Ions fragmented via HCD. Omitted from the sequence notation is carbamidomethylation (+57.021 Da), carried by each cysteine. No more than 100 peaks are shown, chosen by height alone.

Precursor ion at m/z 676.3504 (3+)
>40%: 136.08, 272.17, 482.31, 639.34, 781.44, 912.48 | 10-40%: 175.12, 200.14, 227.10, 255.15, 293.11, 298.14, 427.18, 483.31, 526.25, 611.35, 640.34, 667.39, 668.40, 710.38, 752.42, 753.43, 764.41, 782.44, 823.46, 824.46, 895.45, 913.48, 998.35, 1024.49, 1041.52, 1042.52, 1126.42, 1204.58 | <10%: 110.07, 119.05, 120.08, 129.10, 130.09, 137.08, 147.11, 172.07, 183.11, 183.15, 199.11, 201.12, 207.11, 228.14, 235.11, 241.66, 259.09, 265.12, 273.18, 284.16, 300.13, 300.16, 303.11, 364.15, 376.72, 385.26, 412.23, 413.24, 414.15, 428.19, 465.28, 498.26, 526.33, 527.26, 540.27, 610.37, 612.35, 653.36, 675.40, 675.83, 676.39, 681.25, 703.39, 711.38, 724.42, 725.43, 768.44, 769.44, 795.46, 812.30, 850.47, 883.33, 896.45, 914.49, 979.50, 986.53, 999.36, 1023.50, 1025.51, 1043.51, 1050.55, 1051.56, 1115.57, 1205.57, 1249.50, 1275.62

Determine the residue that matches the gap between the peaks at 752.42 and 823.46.
The spacing comes out at 71.04. That corresponds to alanine (A), residue mass 71.04.

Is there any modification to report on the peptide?
No, none to report.

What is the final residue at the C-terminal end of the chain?
Arginine (R)

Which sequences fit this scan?
PEAEVLLAYEMNGQPLPR
Posterior probability: 0.99

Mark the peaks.
136.08 is Y immonium, 137.08 is Y immonium isotope, 172.07 is internal NG, 175.12 is y1, 199.11 is a2, 207.11 is internal AY-CO, 227.10 is b2, 235.11 is internal AY, 241.66 is y4++, 255.15 is y2-NH3, 265.12 is internal YE-CO, 272.17 is y2, 273.18 is y2 isotope, 293.11 is internal YE, 298.14 is b3, 300.13 is internal NGQ, 300.16 is internal AEV, 303.11 is internal MNG, 364.15 is internal AYE, 385.26 is y3, 413.24 is internal AEVL, 427.18 is b4, 428.19 is b4 isotope, 465.28 is y4-NH3, 482.31 is y4, 483.31 is y4 isotope, 526.25 is b5, 527.26 is b5 isotope, 610.37 is y5, 639.34 is b6, 640.34 is b6 isotope, 667.39 is y6, 668.40 is y6 isotope, 752.42 is b7, 753.43 is b7 isotope, 764.41 is y7-NH3, 781.44 is y7, 782.44 is y7 isotope, 795.46 is a8, 823.46 is b8, 824.46 is b8 isotope, 895.45 is y8-NH3, 896.45 is y8-NH3 isotope, 912.48 is y8, 913.48 is y8 isotope, 914.49 is y8 2nd isotope, 986.53 is b9, 1023.50 is y9-H2O, 1024.49 is y9-NH3, 1025.51 is y9-NH3 isotope, 1041.52 is y9, 1042.52 is y9 isotope, 1115.57 is b10, 1204.58 is y10, 1275.62 is y11

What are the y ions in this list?
y1, y2, y3, y4, y5, y6, y7, y8, y9, y10 and y11.

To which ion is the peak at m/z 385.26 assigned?
The peak at m/z 385.26 comes from y3, that is, the last 3 residues (LPR), charge 1+.

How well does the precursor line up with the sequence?
The error is +4.9 ppm, given a calculated m/z of 676.3471.

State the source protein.
Sulfite oxidase, mitochondrial (SUOX, P51687), residues 342 to 359.